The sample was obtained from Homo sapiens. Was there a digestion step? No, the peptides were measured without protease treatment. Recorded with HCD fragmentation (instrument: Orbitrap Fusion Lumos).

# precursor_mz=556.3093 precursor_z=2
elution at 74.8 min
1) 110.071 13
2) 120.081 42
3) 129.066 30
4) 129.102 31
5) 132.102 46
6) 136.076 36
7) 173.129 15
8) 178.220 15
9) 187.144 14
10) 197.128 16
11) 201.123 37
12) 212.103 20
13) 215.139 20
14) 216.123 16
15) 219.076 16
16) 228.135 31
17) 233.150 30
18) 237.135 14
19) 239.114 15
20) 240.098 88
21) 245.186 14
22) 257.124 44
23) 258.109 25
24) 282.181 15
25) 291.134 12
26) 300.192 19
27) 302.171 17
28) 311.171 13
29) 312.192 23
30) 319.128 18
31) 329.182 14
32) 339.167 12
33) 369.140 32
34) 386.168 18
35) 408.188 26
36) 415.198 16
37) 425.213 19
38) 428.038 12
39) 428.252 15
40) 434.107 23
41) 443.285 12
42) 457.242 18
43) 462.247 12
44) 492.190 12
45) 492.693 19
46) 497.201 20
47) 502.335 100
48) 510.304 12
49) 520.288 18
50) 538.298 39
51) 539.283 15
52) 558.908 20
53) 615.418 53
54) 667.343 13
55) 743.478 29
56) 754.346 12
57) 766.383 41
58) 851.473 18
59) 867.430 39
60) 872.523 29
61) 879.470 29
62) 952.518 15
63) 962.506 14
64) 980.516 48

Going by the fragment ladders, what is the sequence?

Precursor at m/z 556.3093 and 2+, hence neutral mass 1110.604 Da.

From a start of water plus a proton (19.018), the y ions read from the C-terminal end:
y1 132.102: +113.084 = L/I
y2 233.150: +101.048 = T
y4 502.335: +269.185 = tentatively L/I + R, order unknown
y5 615.418: +113.083 = L/I
y6 743.478: +128.060 = Q
y7 872.523: +129.045 = E
End of the y ladder to MH+: 239.09 = unidentified residues

b ions: N-terminus first, starting mass one proton (1.007):
b? 240.098: +239.091 = unidentified residues
b? 369.140: +129.042 = E
b? 497.201: +128.061 = Q
b? 766.383: +269.182 = tentatively L/I + R, order unknown
b? 879.470: +113.087 = L/I
b? 980.516: +101.046 = T
Whole peptide (MH+, less water) minus the last b ion: 113.08 = L/I

From b 766.383, y 502.335 and the neutral mass: 156.10 = R

Reading, N- to C-terminus: {239.091}EQLRLTL (unresolved stretches are given as masses). Any L could be I.

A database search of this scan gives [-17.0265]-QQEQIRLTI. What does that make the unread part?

The gap of 239.091 is [-17.0265]-QQ, calculated 239.091.
The peptide's calculated mass is 1110.603 Da.

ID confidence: very high
Fragment assignments: 132.102 y1, 233.150 y2, 502.335 y4, 615.418 y5, 743.478 y6, 872.523 y7, 240.098 b2, 369.140 b3, 497.201 b4, 766.383 b6, 879.470 b7, 980.516 b8, 215.139 y2-H2O, 428.252 y7-NH3^2, 962.506 b8-H2O, 212.103 a2, 851.473 a7, 952.518 a8, 386.168 int QEQ